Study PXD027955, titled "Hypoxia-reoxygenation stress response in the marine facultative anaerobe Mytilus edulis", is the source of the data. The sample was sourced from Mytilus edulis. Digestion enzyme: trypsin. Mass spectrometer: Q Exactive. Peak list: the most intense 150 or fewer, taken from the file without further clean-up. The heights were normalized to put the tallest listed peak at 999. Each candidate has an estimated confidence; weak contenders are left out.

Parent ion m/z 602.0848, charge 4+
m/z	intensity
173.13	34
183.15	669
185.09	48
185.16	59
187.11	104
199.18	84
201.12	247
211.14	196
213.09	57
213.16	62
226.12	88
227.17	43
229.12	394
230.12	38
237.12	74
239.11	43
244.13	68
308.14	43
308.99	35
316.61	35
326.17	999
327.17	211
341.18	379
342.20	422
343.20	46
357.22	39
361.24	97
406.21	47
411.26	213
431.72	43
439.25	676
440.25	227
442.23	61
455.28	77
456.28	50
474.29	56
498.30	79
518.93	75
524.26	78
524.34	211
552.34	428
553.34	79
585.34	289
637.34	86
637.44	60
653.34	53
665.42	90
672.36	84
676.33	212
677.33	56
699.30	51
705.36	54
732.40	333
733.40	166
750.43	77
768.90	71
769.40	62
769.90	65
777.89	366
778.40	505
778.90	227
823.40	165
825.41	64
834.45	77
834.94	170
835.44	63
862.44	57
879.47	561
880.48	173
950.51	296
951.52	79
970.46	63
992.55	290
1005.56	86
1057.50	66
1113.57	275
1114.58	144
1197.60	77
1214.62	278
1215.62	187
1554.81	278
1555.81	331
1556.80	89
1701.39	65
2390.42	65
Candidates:
* SVPIDLLLPDKTYAFFSHTIK (prob. 99%)
Calculated monoisotopic mass: 2404.3042 Da; Mass error: +2.4 ppm; Intensity explained: 67%; Bonds covered: 11 of 20; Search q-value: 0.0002; Source protein: AASS (MEDL_1587, A0A8S3PRE3); Location: 102-122; Organism: Mytilus edulis; Measured neutral mass: 2404.310 Da; Stretches of unproven order: S1-V2, P3-L7, P9-K11, T19-K21
Peak assignments:
361.24 y3
498.30 y4
585.34 y5
732.40 y6
879.47 y7
950.51 y8
1113.57 y9
1214.62 y10
1554.81 y13
777.89 y13^2
518.93 y13^3
834.45 y14^2
187.11 b2
862.44 y7-17
431.72 y7-17^2
1197.60 y10-17
768.90 y13-18^2
326.17 int PID
341.18 int PDK
342.20 int IDL
439.25 int PIDL
442.23 int PDKT
455.28 int IDLL
552.34 int PIDLL
665.42 int PIDLLL
676.33 int PDKTYA
327.17 int PID+i
343.20 int IDL+i
440.25 int PIDL+i
553.34 int PIDLL+i
677.33 int PDKTYA+i
733.40 y6+i
769.40 y13-18^2+i
769.90 y13-18^2+2i
778.40 y13^2+i
778.90 y13^2+2i
880.48 y7+i
951.52 y8+i
1114.58 y9+i
1215.62 y10+i
1555.81 y13+i